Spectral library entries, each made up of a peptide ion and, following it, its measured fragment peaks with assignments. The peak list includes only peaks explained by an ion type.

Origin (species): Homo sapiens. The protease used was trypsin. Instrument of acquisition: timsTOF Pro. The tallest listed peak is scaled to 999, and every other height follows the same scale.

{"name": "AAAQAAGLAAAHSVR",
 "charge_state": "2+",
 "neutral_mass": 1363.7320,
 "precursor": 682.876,
 "mz_values": [271.142,324.167,325.155,342.180,361.223,385.219,396.186,413.217,441.253,466.248,484.251,498.271,512.296,524.249,567.313,569.313,576.317,611.841,640.355,647.348,673.868,694.363,711.390,824.474,881.495,952.533,1023.571],
 "intensity_values": [129,57,193,235,102,70,63,242,71,61,84,122,59,52,191,156,161,112,360,98,60,165,999,246,852,832,847],
 "ann": ["int(AAQ)","b4-18","b4-17","b4","y3","a5","b5-17","b5","y9^2+","b6-18","b6","y4","y11^2+","b7-17","y12-18^2+","y5","y12^2+","y13^2+","y6","y14^2+","prec-18^2+","y7-17","y7","y8","y9","y10","y11"]}
Assignment confidence: very high, 99%

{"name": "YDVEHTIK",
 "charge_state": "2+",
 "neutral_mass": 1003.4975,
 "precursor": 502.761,
 "mz_values": [251.106,279.101,352.200,361.247,368.158,467.223,480.299,481.208,498.304,609.335,627.348,708.408,726.413,727.302,745.315,823.431,841.439],
 "intensity_values": [138,159,81,328,102,151,215,238,605,292,843,193,768,149,153,259,999],
 "ann": ["a2","b2","int(HTI)","y3","int(EHT)","int(VEHT)","y4-18","int(DVEH)","y4","y5-18","y5","y6-18","y6","b6-18","b6","y7-18","y7"]}
Assignment confidence: very high, 99%